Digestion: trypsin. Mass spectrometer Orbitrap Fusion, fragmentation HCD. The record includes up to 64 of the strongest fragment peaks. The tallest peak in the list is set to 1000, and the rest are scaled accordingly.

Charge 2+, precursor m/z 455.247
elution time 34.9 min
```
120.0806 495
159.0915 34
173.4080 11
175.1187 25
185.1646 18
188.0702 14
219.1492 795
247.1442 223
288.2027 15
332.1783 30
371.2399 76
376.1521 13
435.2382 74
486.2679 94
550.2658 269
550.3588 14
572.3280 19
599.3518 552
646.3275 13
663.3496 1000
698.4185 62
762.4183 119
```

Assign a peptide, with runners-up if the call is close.
FVIDM[Oxidation]LR (almost certain, 99%)

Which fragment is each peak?
120.0806 imm. F, 175.1187 y1, 219.1492 a2, 247.1442 b2, 288.2027 y2, 332.1783 y5^2, 371.2399 y3-CH4SO, 376.1521 int(IDM[Oxidation]), 435.2382 y3, 486.2679 y4-CH4SO, 550.2658 y4, 599.3518 y5-CH4SO, 646.3275 y5-NH3, 663.3496 y5, 698.4185 y6-CH4SO, 762.4183 y6

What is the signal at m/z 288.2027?
m/z: 288.2027 | Ion: y2 | Description: the last 2 residues (LR), charge 1+

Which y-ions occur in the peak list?
y1, y2, y3, y4, y5 and y6.